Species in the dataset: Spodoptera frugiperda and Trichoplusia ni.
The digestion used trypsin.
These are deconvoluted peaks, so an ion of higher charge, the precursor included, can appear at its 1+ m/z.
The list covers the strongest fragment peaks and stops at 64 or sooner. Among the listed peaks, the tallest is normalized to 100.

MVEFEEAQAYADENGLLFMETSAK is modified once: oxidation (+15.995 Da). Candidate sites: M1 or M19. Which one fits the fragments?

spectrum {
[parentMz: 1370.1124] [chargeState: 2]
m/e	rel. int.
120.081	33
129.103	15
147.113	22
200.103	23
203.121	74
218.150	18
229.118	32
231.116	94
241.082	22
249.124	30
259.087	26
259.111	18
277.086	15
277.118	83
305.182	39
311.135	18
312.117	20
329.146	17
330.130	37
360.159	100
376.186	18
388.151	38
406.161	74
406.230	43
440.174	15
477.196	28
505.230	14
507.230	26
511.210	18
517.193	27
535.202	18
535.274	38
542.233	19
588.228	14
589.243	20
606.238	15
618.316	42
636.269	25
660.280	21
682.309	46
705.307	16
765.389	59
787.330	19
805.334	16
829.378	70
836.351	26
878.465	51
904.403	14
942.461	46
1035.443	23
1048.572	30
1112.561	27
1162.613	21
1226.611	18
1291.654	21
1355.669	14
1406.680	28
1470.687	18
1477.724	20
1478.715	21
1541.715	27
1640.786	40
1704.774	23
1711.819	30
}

The site is M19, and the peptide is written MVEFEEAQAYADENGLLFM[Oxidation]ETSAK. Ion(s) b2 at 231.116, b3 at 360.159 and y7 at 829.378: match for M19, no match for M1.

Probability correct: 99%
What each peak is: [(120.081, "immonium F"), (129.103, "y1-H2O"), (147.113, "y1"), (200.103, "internal AQ"), (203.121, "a2"), (218.150, "y2"), (229.118, "internal VE"), (231.116, "b2"), (249.124, "internal EF-CO"), (277.086, "internal M[Oxidation]E"), (277.118, "internal EF"), (305.182, "y3"), (311.135, "internal EAQ-H2O"), (312.117, "internal EEA-H2O"), (329.146, "internal EAQ"), (330.130, "internal EEA"), (360.159, "b3"), (376.186, "internal VEF"), (388.151, "internal EFE-H2O"), (406.161, "internal EFE"), (406.230, "y4"), (477.196, "internal FEEA"), (505.230, "internal VEFE"), (507.230, "b4"), (535.202, "internal EFEE"), (535.274, "y5"), (636.269, "b5"), (682.309, "y6"), (829.378, "y7"), (836.351, "b7"), (878.465, "y8-CH4SO"), (942.461, "y8"), (1035.443, "b9"), (1048.572, "y10-CH4SO"), (1112.561, "y10"), (1162.613, "y11-CH4SO"), (1226.611, "y11"), (1291.654, "y12-CH4SO"), (1406.680, "y13-CH4SO"), (1470.687, "y13"), (1477.724, "y14-CH4SO"), (1478.715, "y14-CH4SO M+1"), (1541.715, "y14"), (1640.786, "y15-CH4SO"), (1704.774, "y15"), (1711.819, "y16-CH4SO")]